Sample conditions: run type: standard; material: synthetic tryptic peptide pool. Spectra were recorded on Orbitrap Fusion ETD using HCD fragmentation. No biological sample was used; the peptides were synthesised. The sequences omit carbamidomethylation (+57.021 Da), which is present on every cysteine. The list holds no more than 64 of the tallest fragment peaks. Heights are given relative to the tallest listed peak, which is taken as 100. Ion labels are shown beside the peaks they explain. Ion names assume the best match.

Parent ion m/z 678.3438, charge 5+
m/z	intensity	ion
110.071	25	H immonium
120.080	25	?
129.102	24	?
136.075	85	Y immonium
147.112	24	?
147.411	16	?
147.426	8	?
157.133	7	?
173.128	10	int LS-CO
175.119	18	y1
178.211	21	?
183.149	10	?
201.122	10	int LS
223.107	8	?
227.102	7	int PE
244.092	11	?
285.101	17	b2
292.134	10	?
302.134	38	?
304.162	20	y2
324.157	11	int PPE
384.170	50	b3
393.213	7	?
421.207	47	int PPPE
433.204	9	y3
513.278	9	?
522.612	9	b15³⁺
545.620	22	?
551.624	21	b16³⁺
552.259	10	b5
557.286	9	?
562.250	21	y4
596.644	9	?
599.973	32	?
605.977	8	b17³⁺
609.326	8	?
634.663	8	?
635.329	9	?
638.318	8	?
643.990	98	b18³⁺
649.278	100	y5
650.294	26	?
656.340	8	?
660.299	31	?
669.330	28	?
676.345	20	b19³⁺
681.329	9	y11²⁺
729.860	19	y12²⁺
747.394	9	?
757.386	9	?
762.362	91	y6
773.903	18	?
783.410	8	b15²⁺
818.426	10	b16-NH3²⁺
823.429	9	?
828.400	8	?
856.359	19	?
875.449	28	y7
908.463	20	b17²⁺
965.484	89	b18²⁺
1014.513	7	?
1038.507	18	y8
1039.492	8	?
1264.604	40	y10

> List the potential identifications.
#1 M[Oxidation]HVPAPKLALPGHAESYNPPPEYLLSEEER | 0.90

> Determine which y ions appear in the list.
y1, y2, y3, y4, y5, y6, y7, y8, y10, y11 and y12.

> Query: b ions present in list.
b2, b3, b5, b15, b16, b17, b18 and b19.

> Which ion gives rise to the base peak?
m/z 649.278 represents y5, namely the last 5 residues (SEEER), charge 1+.

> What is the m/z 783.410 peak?
The ion b15²⁺ accounts for m/z 783.410: the first 15 residues (MHVPAPKLALPGHAE), charge 2+.